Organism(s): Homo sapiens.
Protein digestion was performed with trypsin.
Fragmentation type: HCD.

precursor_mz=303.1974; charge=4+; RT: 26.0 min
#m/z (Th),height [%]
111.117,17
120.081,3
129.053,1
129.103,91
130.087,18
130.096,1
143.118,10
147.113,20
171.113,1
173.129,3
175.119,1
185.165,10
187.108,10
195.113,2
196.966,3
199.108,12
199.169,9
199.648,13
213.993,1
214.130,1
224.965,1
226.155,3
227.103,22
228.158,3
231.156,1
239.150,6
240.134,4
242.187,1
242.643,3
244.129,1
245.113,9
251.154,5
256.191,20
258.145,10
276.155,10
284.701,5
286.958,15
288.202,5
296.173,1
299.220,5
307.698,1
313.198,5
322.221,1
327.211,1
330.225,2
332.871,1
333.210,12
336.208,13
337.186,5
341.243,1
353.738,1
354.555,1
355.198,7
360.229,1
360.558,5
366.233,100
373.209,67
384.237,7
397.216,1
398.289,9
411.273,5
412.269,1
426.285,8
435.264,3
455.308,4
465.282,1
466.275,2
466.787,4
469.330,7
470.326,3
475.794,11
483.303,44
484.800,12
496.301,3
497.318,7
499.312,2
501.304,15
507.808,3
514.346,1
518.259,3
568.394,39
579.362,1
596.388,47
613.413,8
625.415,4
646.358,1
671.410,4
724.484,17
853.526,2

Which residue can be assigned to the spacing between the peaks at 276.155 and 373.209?
Measured gap 97.054 versus residue mass 97.053: a match to proline (P).

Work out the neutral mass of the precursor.
In daltons, 1208.760, from (m/z − 1.00728) × 4.

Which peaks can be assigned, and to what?
147.11 y1+, 276.16 y2+, 373.21 y3+, 187.11 y3++, 501.30 y4+, 251.15 y4++, 307.70 y5++, 671.41 y6+, 336.21 y6++, 499.31 y9++, 333.21 y9+++, 366.23 y10+++, 426.29 b4+, 596.39 b6+, 129.10 y1-H2O+, 130.09 y1-NH3+, 258.15 y2-H2O+, 355.20 y3-H2O+, 242.64 y4-NH3++, 384.24 y7-NH3++, 579.36 b6-NH3+, 185.17 a2+, 398.29 a4+, 568.39 a6+, 143.12 internal-GL-CO, 171.11 internal-GL, 199.11 internal-PE-CO, 214.13 internal-RG, 226.16 internal-KP, 227.10 internal-PE, 242.19 internal-LK, 313.20 internal-VRG

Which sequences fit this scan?
- LVRGLGLKPEK (confidence 99%)

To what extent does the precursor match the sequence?
The error is 0.0 ppm, given a calculated m/z of 303.1974.

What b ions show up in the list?
b4 and b6.

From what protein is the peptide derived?
Lysophosphatidylcholine acyltransferase 1 (LPCAT1, Q8NF37), residues 337 to 347.